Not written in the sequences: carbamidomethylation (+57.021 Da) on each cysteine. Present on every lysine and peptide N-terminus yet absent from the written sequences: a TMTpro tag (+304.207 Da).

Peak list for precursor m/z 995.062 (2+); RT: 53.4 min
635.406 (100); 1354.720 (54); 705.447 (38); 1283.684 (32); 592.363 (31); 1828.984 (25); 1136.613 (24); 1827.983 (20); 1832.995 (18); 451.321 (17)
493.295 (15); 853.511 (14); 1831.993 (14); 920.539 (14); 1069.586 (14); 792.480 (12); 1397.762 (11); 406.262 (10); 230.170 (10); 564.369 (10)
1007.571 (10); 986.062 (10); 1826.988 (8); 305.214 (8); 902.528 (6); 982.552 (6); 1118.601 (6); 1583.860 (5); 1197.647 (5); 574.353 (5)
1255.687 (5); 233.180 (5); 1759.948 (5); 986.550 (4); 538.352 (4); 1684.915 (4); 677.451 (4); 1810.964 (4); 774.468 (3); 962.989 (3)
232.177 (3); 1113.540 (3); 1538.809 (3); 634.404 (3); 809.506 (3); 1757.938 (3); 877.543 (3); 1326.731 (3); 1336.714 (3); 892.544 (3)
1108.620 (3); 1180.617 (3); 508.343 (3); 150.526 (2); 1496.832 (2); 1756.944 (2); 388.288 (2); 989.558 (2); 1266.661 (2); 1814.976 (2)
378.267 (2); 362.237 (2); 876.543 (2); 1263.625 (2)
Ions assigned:
- 305.214: cleaved tag
- 378.267: a1
- 406.262: b1
- 451.321: y1
- 493.295: b2
- 538.352: y2
- 564.369: a3
- 574.353: b3-H2O
- 592.363: b3
- 635.406: y3
- 677.451: a4
- 705.447: b4
- 774.468: b5-H2O
- 792.480: b5
- 853.511: y5
- 892.544: a6
- 902.528: b6-H2O
- 920.539: b6
- 982.552: y6
- 986.062: parent-H2O++
- 986.550: parent-NH3++
- 989.558: b7-H2O
- 1007.571: b7
- 1069.586: y7
- 1108.620: a8
- 1118.601: b8-H2O
- 1136.613: b8
- 1180.617: y8-NH3
- 1197.647: y8
- 1255.687: a9
- 1266.661: b9-NH3
- 1283.684: b9
- 1326.731: a10
- 1336.714: b10-H2O
- 1354.720: b10
- 1397.762: y10
- 1496.832: y11
- 1538.809: b12
- 1583.860: y12
Putative IDs:
1. TSVISQSEFAPSK: 99%
Molecular formula: C76[13C]14H147N17[15N]4O28; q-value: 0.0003; From protein: Anillin (Anln, Q8K298); Protein positions: 786-798; Order taken from the database: none

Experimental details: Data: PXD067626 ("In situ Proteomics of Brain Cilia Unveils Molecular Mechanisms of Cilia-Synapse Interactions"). The sample is from Mus musculus. Experimental condition: extract: streptavidin-enriched biotinylated proteins; fraction: fraction 7. The digestion used trypsin. Fragmentation by HCD.